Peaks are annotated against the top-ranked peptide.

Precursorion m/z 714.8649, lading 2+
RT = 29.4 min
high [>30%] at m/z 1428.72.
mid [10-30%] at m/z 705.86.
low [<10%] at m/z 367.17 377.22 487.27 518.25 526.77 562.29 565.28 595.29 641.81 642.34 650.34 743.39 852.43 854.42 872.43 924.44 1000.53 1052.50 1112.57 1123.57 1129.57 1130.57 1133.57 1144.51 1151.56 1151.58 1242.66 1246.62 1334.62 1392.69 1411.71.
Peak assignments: 377.22 -> y3; 642.34 -> y5; 743.39 -> y6; 872.43 -> y7; 1000.53 -> y8; 1129.57 -> y9; 565.28 -> y9(2+); 1242.66 -> y10; 650.34 -> y11(2+); 924.44 -> b8; 1052.50 -> b9; 1151.56 -> b10; 641.81 -> b11(2+); 487.27 -> y4-H2O; 854.42 -> y7-H2O; 518.25 -> b9-NH3(2+); 1133.57 -> b10-H2O; 705.86 -> parent-H2O(2+); 1428.72 -> parent; 1130.57 -> y9 13C
Matches:
1. EGIEKETHQVMK [very strong, 99%]
Mods: none
Error: +5.2 ppm
Bonds covered: 11 of 11
Peptide ends: one end was not made by the enzyme
Stretches of unproven order: none

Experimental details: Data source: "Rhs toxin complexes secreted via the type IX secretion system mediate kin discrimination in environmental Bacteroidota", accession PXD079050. Organism: Chryseobacterium nematophagum. Sample conditions: material: culture supernatant (secreted proteins); genotype: wild type; time: overnight culture; extract: TCA precipitation. Peptides were produced with trypsin as the protease. Mass spectrometer used: timsTOF HT.